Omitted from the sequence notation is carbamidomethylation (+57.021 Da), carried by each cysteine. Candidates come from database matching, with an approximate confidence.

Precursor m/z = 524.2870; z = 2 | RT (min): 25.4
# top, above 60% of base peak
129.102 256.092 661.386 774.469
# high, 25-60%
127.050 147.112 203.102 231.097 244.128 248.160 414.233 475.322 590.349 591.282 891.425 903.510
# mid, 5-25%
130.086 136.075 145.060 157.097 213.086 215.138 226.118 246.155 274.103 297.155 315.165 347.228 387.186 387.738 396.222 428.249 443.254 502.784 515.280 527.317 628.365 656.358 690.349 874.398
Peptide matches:
1. [+43.0058]-TELADKVTK [0.99]
Formula: C44H78N12O17
Calculated monoisotopic mass: 1046.5608 Da
Precursor error: -1.3 ppm
From protein: Myosin-9 (MYH9, P35579)
Position in protein: 1269-1277
Order not fixed by the main ion series: none
Assigned peaks: y1-H2O (129.102), y1-NH3 (130.086), b1 (145.060), y1 (147.112), int(DK) (244.128), y2 (248.160), b2-H2O (256.092), b2 (274.103), int(ADK) (315.165), y3 (347.228), b3 (387.186), y7(2+) (387.738), int(ADKV) (414.233), int(LADK) (428.249), y8-H2O(2+) (443.254), y4 (475.322), p-H2O(2+) (515.280), y5 (590.349), y6 (661.386), y7 (774.469), y8 (903.510)

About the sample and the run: The specimen is from Homo sapiens. Recorded for this sample: clinical group: histologically normal; time: fetal; material: testis; extract: basic reversed-phase peptide fractionation; method: basic reversed-phase fractionation, LTQ Orbitrap Elite; fraction: 10. Digestion was done with trypsin. Fragmentation method: HCD.